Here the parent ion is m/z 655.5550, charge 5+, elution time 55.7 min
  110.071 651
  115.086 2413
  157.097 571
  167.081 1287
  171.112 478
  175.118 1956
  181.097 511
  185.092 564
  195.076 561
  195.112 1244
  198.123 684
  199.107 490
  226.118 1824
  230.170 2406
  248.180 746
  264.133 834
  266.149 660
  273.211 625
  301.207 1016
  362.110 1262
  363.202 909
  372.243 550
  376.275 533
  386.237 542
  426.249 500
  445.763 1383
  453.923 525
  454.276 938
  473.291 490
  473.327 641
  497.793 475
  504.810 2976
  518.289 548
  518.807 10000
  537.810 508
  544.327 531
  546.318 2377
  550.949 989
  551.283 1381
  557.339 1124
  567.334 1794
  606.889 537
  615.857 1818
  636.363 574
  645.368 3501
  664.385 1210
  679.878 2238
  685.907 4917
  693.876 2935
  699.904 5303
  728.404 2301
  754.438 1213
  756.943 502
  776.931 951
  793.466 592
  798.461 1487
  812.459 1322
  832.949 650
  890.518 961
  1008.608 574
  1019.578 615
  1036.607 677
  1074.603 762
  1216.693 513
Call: [+229.1629]-AATAARPPAPPPAPQPPS[+79.9663]PTPSPPRPTLAR - 0.80; alternatively [+229.1629]-AATAARPPAPPPAPQPPSPT[+79.9663]PSPPRPTLAR - 0.15
Positional isomers that this scan does not fully resolve.
Precursor neutral mass: 3272.739 Da
Assignments, assuming the first: 157.10 is internal PS-CO, 167.08 is internal PS-H2O, 171.11 is internal PT-CO, 175.12 is y1, 181.10 is internal PT-H2O, 185.09 is internal PS, 195.11 is internal PP, 198.12 is internal PQ-CO, 199.11 is internal PT, 226.12 is internal PQ, 230.17 is intact tag, 266.15 is internal PPA, 273.21 is a1, 301.21 is b1, 362.11 is internal PPS[+79.9663], 363.20 is internal PPAP, 372.24 is b2, 386.24 is b6 2+, 426.25 is b7-NH3 2+, 445.76 is y8-NH3 2+, 454.28 is y8 2+, 473.29 is b3, 497.79 is y9 2+, 518.81 is b9 2+, 537.81 is y10-NH3 2+, 544.33 is b4, 546.32 is y10 2+, 550.95 is y15 3+, 551.28 is y15 3+ isotope, 557.34 is y5, 567.33 is b10 2+, 615.86 is b11 2+, 636.36 is y12-H2O 2+, 645.37 is y12 2+, 664.39 is b12 2+, 679.88 is y13-H3PO4 2+, 699.90 is b13 2+, 728.40 is y14-H3PO4 2+, 754.44 is b6-NH3, 776.93 is y15-H3PO4 2+, 793.47 is y7-NH3, 812.46 is b15 2+, 890.52 is y8-NH3, 1008.61 is a9, 1019.58 is b9-NH3, 1036.61 is b9, 1074.60 is y10-NH3

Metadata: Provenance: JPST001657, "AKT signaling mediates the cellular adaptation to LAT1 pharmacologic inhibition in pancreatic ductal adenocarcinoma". The sample comes from Homo sapiens. Protease used: trypsin. Mass spectrometer: Q Exactive.